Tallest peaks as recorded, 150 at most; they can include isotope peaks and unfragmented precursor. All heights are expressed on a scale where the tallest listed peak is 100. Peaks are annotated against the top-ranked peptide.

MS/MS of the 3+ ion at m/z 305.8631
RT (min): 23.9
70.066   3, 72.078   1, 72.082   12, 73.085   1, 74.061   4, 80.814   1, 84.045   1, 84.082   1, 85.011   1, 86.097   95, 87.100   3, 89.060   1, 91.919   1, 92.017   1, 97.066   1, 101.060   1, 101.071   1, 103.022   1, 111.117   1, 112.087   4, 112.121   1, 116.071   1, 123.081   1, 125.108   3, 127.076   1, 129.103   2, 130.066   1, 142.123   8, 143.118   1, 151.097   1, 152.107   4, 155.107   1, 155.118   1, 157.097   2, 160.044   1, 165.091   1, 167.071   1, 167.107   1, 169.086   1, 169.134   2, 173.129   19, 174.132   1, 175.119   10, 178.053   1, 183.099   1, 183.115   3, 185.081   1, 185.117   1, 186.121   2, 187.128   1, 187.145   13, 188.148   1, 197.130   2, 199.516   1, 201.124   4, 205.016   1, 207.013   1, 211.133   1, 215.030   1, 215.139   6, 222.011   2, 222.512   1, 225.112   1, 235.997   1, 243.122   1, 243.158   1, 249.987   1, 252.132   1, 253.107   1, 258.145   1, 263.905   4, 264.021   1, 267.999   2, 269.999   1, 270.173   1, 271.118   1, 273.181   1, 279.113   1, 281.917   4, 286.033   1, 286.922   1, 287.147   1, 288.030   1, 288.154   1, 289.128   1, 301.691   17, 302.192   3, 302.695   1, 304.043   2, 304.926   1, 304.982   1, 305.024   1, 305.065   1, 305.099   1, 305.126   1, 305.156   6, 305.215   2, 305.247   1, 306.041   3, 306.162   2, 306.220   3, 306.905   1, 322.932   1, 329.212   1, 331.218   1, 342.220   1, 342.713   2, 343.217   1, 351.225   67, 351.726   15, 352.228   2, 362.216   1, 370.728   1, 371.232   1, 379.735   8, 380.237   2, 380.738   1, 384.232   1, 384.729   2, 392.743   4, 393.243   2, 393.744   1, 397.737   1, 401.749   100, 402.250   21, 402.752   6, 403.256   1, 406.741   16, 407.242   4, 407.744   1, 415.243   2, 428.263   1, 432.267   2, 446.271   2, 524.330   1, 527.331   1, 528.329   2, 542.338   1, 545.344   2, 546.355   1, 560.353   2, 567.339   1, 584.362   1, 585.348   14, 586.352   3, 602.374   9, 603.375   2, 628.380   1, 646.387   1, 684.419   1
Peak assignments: 72.08 imm V, 73.09 imm V iso1, 74.06 imm T, 86.10 imm L/I, 87.10 imm L/I iso1, 112.09 imm R-NH3, 129.10 internal-VG-CO, 157.10 internal-VG, 173.13 internal-TV-CO, 174.13 internal-TV-CO iso1, 175.12 y1, 183.12 internal-TV-H2O, 187.15 a2, 188.15 a2 iso1, 197.13 b2-H2O, 201.12 internal-TV, 215.14 b2, 258.15 internal-TVG, 273.18 y4(2+), 301.69 y5(2+), 302.19 y5(2+) iso1, 302.70 y5(2+) iso2, 331.22 y2, 342.22 y6-H2O(2+), 342.71 y6-NH3(2+), 343.22 y6-NH3(2+) iso1, 351.23 y6(2+), 351.73 y6(2+) iso1, 352.23 y6(2+) iso2, 371.23 b4, 392.74 y7-H2O(2+), 393.24 y7-H2O(2+) iso1, 393.74 y7-H2O(2+) iso2, 401.75 y7(2+), 402.25 y7(2+) iso1, 402.75 y7(2+) iso2, 403.26 y7(2+) iso3, 415.24 y3-NH3, 428.26 internal-GLTR, 432.27 y3, 528.33 y4-NH3, 584.36 y5-H2O, 585.35 y5-NH3, 586.35 y5-NH3 iso1, 602.37 y5, 603.38 y5 iso1, 684.42 y6-NH3
Likeliest peptide: LTVGLTRR
Estimated confidence: 99%
Mods: none | Precursor mass error: +1.4 ppm | Intensity explained: 77% | Organism: Homo sapiens | Residues whose order the peaks leave open: none

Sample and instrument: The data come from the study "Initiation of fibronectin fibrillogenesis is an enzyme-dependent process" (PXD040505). Sample: Homo sapiens. Proteins reduced with DTT, alkylated with iodoacetamide, trypsin digested in solution or in gel; C18 desalting; reverse-phase nanoLC on a Reprosil capillary; Q Exactive Plus or HF, positive mode, top 10 or top 18 HCD; MaxQuant or Andromeda search with lysine oxidation as a variable modification. The proteins had been digested by trypsin. For these spectra the fragmentation method was HCD.